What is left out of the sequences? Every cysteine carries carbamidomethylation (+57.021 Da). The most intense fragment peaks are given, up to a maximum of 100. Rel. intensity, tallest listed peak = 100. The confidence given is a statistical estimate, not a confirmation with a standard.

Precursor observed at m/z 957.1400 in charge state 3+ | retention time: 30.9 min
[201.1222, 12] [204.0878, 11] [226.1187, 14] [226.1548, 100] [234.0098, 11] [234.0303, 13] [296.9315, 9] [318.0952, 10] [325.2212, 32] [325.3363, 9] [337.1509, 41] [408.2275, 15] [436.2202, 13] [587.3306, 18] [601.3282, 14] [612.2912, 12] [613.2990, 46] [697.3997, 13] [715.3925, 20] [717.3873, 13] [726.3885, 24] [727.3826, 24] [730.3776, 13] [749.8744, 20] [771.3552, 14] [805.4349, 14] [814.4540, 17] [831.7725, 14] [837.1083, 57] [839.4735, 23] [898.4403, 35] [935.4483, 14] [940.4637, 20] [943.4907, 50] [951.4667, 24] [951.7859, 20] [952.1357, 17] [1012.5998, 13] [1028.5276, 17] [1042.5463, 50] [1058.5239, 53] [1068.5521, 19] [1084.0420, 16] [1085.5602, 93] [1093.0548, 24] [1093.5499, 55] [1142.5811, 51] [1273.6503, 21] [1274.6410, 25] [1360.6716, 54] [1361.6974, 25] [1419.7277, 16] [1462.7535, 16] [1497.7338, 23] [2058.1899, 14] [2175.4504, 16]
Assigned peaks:
mz,ion
587.33,y5+
715.39,y6+ +Q
814.45,y7+ +V
943.49,y8+ +E
1058.52,y9+ +D
1273.65,y11+ +SK
1360.67,y12+ +S
1497.73,y13+ +H
898.44,y16++ +LNA
1028.53,y18++ +FL
1093.05,y19++ +E
1142.58,y20++ +V
837.11,y22+++ +PK
1084.04,y19-H2O++
1361.70,y24-NH3++
951.47,parent-NH3+++
325.22,int. PKV
1093.55,y19++ isotope
Peptide matches: {"[Carbamyl]-SDDPKVEFLLNAHSSKDEVQNAVQR": 0.90, "SDDPK[Carbamyl]VEFLLNAHSSKDEVQNAVQR": 0.10}
Calculated mass: 2868.4002 Da
Precursor mass error: -0.7 ppm
Explained intensity: 41%
Source protein: Collagen alpha-3(VI) chain (COL6A3, P12111)
Protein's organism: Homo sapiens
Order not shown by the fragments: S1-D3, P4-K5, F8-L9, L10-A12, S15-K16, N21-R25

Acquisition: The sample analysed here came from Homo sapiens. Conditions of this sample: material: lung tissue; clinical group: adjacent non-tumor lung; method: label-free LC-MS/MS, Q Exactive, basic reversed-phase fractionation; fraction: bRPLC fraction 06. Peptides were fragmented with HCD.